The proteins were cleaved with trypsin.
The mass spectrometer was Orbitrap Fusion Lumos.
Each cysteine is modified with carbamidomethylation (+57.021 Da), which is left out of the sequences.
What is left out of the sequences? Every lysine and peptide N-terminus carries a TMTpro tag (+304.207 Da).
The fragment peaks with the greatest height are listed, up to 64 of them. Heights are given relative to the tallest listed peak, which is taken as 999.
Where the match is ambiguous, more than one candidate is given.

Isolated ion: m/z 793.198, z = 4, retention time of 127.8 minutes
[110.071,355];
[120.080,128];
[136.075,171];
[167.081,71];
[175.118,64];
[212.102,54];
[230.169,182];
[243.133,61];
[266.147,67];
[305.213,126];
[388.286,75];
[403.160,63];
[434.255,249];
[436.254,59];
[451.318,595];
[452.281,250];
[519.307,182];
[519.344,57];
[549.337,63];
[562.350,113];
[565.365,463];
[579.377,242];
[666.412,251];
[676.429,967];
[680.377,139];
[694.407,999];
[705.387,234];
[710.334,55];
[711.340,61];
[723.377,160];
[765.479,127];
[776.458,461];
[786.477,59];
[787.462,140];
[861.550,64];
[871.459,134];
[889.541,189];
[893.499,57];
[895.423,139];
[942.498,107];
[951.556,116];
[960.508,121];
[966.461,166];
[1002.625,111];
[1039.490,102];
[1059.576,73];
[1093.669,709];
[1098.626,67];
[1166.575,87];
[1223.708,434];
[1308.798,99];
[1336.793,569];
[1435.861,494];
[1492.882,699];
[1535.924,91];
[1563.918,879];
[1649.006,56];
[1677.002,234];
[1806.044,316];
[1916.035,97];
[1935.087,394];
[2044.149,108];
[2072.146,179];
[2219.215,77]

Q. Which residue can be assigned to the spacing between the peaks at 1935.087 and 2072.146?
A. The gap equals 137.059 and corresponds to histidine (H), which has a residue mass of 137.059.

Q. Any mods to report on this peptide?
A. No, there is none to report.

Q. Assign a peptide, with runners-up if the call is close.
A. KELDELVGAIEEHFFQPQK [highly likely]

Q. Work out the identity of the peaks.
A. y1 = 451.32, y2 = 579.38, y3 = 676.43, y5 = 951.56, y6 = 1098.63, b5 = 1223.71, b6 = 1336.79, b7 = 1435.86, b8 = 1492.88, b9 = 1563.92, b10 = 1677.00, b11 = 1806.04, b12 = 1935.09, b13 = 2072.15, b14 = 2219.22, y2-NH3 = 562.35, y4-H2O = 786.48, y4-NH3 = 787.46, a6 = 1308.80, a9 = 1535.92, a10 = 1649.01, a13 = 2044.15, int(EL) = 243.13, H immonium = 110.07, F immonium = 120.08, cleaved tag = 305.21

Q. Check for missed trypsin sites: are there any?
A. Missed cleavages: 1; C-terminal to K1.